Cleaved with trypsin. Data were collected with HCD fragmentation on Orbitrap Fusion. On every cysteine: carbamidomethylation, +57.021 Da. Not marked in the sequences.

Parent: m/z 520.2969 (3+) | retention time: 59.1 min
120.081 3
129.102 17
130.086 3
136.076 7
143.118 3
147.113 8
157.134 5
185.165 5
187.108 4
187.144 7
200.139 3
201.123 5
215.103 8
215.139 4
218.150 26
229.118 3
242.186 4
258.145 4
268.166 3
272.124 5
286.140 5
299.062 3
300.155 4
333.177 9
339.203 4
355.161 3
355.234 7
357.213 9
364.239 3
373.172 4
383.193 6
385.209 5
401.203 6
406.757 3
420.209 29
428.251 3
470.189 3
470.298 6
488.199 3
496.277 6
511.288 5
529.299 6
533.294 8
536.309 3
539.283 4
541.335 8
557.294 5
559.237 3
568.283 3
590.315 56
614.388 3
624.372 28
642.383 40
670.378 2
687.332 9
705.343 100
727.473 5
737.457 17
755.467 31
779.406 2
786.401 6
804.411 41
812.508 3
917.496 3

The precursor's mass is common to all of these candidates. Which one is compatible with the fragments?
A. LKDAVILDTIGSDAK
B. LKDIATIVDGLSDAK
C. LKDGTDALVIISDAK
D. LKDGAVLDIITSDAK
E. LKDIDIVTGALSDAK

The answer is B, LKDIATIVDGLSDAK. The b and y ions that match come to 8 for A, 15 for B, 8 for C, 6 for D and 8 for E.

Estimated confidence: 99%
Explained peaks: y7 (705.343); y6 (590.315); y8 (804.411); b6 (642.383); b7 (755.467); y4 (420.209); b6-H2O (624.372); y2 (218.150); y1-H2O (129.102); b7-H2O (737.457); b3 (357.213); y3 (333.177); y7-H2O (687.332); y5 (533.294); y1 (147.113); internal VD (215.103); b5 (541.335); internal TI-CO (187.144); internal DIAT (401.203); y8-H2O (786.401); b4 (470.298); y2-NH3 (201.123); internal DGL (286.140); internal VDG (272.124); a7 (727.473); internal IVDG (385.209); b2 (242.186); internal TI (215.139); internal VD-CO (187.108); b3-H2O (339.203); internal DIA (300.155); internal DGLS (373.172); y5-H2O++ (258.145); internal DI (229.118); y1-NH3 (130.086); internal KDIA (428.251); y9 (917.496); a6 (614.388); y2-H2O (200.139)